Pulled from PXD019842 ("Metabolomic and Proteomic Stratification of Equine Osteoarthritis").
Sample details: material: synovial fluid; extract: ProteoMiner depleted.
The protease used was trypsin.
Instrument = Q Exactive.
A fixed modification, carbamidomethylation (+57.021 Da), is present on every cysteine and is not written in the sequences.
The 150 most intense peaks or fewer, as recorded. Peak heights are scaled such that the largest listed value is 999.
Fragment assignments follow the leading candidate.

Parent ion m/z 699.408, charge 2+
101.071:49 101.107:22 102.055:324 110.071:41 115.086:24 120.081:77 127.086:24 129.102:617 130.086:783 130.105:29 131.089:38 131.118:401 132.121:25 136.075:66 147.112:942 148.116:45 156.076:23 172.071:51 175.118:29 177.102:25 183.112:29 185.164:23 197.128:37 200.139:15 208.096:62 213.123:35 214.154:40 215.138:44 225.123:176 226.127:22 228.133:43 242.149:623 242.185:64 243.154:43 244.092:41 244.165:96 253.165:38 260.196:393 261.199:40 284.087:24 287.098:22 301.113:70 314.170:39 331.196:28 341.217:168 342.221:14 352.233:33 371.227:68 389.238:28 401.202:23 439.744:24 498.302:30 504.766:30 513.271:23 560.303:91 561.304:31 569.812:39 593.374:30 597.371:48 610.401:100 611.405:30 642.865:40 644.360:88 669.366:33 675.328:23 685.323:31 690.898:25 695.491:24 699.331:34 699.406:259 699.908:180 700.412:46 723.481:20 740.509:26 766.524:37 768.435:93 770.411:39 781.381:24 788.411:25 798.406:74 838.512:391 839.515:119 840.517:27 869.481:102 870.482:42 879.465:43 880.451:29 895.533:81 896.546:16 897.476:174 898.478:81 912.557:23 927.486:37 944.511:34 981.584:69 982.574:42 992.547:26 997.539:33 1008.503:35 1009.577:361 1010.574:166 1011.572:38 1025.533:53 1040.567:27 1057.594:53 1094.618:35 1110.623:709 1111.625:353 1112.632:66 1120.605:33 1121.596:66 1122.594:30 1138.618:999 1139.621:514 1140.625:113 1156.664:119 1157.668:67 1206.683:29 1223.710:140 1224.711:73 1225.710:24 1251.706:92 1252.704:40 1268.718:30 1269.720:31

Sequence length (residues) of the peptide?
The peptide has 12 residues.

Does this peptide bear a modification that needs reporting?
No modifications to list.

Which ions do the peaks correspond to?
y1 +K 147.112, y2 +I 260.196, y3 +E 389.238, y5 +GN 560.303, y6 +D 675.328, y7 +L 788.411, y8 +R 944.511, y9 +L 1057.594, y10 +V 1156.664, y11 2+ +Q 642.865, b2 +LQ 242.149, b3 +V 341.217, b5 +LR 610.401, b6 +L 723.481, b7 +D 838.512, b8 +G 895.533, b9 +N 1009.577, b10 +E 1138.618, b10 2+ 569.812, b11 +I 1251.706, y1-H2O 129.102, y1-NH3 130.086, y2-H2O 242.185, y3-H2O 371.227, y8-NH3 927.486, y9-NH3 1040.567, b2-NH3 225.123, b5-NH3 593.374, b9-NH3 992.547, b10-H2O 1120.605, b10-NH3 1121.596, a2 214.154, a6 695.491, a9 981.584, a10 1110.623, a11 1223.710, p-NH3 2+ 690.898, p 2+ 699.406, int(GN) 172.071, int(QV-CO) 200.139, int(QV) 228.133, int(NE) 244.092, int(DGN) 287.098, int(GNE) 301.113, int(LRLD) 498.302, imm. Q 101.071, imm. K 101.107, imm. E 102.055, y1-H2O M+1 130.105, y1-NH3 M+1 131.089, y1 M+1 148.116, b2-NH3 M+1 226.127, b2 M+1 243.154, y2 M+1 261.199, b3 M+1 342.221, y5 M+1 561.304, b5 M+1 611.405, p 2+ M+1 699.908, p 2+ M+2 700.412, b7 M+1 839.515, b7 M+2 840.517, b9 M+1 1010.574, b9 M+2 1011.572, a10 M+1 1111.625, a10 M+2 1112.632, b10-NH3 M+1 1122.594, b10 M+1 1139.621, b10 M+2 1140.625, y10 M+1 1157.668, a11 M+1 1224.711, a11 M+2 1225.710, b11 M+1 1252.704

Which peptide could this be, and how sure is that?
#1 LQVLRLDGNEIK (very high, 99%)

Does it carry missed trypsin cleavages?
The enzyme failed to cut after R5, giving a count of 1.

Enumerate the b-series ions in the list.
b2, b3, b5, b6, b7, b8, b9, b10 and b11.

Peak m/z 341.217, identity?
m/z 341.217 is assigned as b3, that is, the first 3 residues (LQV), charge 1+.